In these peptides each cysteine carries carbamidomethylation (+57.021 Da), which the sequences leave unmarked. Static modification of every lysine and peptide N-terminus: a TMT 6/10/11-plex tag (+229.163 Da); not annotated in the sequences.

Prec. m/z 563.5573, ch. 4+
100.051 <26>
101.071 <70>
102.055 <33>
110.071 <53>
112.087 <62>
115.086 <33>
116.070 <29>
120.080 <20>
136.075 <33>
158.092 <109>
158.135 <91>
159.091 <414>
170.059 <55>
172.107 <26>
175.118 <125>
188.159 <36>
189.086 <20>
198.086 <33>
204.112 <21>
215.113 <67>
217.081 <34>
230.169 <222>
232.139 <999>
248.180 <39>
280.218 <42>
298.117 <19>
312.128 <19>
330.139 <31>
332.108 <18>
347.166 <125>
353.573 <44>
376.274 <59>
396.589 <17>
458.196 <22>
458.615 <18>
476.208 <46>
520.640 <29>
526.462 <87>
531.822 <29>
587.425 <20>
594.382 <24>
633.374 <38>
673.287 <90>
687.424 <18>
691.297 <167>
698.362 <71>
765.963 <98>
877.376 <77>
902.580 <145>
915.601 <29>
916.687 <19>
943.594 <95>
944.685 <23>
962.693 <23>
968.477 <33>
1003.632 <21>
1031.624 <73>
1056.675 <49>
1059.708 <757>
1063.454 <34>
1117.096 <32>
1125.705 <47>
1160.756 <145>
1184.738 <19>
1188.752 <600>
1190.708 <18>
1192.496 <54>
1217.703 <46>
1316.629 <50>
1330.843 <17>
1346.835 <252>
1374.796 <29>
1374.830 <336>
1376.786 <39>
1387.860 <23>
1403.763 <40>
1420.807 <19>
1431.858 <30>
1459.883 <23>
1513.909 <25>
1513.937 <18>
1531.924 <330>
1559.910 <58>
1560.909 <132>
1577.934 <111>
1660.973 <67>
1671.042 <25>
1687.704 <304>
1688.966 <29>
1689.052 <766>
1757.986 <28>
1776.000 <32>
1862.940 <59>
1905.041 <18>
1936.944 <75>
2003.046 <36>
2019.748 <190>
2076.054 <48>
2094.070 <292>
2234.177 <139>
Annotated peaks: y1 = 175.118, y2 = 232.139, y3 = 347.166, y4 = 476.208, y6 = 691.297, y7 = 877.376, y8 = 1063.454, y9 = 1192.496, b1 = 587.425, b2 = 944.685, b3 = 1059.708, b4 = 1188.752, b5 = 1374.830, b6 = 1560.909, b7 = 1688.966, b8 = 1776.000, b9 = 1905.041, y1-NH3 = 158.092, y2-NH3 = 215.113, y3-NH3 = 330.139, y4-H2O = 458.196, y6-H2O = 673.287, b8-H2O = 1757.986, b10-NH3 = 2003.046, a2 = 916.687, a4 = 1160.756, a5 = 1346.835, a7 = 1660.973, SE-CO internal = 189.086, SE internal = 217.081, SEN[+0.9840] internal = 332.108, imm. Q = 101.071, imm. E = 102.055, imm. R-NH3 = 112.087, imm. W = 159.091, tag ion = 230.169
Peptide call: KKDEWWQSEN[+0.9840]GR, probability 0.99
Molecular formula: C92[13C]12H158N23[15N]3O29; Explained intensity: 54%; Neutral mass: 2250.200 Da; Order not fixed by the main ion series: none

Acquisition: Species: Nematostella vectensis. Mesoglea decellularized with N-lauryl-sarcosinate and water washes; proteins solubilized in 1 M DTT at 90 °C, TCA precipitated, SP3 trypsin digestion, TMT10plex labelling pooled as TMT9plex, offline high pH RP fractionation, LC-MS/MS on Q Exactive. The sample: material: decellularized mesoglea (extracellular matrix). Protein digestion was performed with trypsin. For these measurements the instrument was Q Exactive.